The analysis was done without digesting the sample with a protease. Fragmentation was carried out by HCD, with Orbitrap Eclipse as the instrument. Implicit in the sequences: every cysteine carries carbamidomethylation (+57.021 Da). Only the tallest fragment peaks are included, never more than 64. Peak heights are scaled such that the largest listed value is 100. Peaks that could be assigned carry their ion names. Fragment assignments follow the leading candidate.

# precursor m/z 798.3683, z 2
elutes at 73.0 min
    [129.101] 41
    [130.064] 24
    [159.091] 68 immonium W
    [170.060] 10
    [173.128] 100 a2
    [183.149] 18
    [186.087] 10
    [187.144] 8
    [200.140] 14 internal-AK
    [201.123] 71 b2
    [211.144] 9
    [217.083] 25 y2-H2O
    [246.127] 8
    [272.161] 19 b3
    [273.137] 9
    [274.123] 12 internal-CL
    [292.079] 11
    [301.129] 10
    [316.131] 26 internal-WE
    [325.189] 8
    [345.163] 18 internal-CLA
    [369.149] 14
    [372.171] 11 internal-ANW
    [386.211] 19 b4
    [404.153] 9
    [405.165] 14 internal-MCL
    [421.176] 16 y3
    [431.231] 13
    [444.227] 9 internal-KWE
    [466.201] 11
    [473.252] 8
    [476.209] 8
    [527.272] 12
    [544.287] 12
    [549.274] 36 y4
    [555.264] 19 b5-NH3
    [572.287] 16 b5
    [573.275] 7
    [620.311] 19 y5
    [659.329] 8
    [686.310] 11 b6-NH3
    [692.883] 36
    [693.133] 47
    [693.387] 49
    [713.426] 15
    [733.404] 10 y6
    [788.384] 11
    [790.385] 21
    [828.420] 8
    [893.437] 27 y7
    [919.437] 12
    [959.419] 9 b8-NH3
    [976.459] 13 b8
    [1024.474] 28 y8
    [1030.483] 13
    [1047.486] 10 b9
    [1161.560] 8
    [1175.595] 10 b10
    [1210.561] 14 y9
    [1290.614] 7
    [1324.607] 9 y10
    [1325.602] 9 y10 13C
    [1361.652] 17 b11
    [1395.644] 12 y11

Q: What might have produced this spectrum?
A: SLANWMCLAKWES - 99%

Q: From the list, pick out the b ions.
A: b2, b3, b4, b5, b8, b9, b10 and b11.

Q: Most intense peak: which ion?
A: The peak at m/z 173.128 is the ion a2, which here means the first 2 residues (SL), charge 1+, minus CO.

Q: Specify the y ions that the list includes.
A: y3, y4, y5, y6, y7, y8, y9, y10 and y11.

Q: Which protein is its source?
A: Lysozyme C (LYZ, P61626), residues 42 to 54.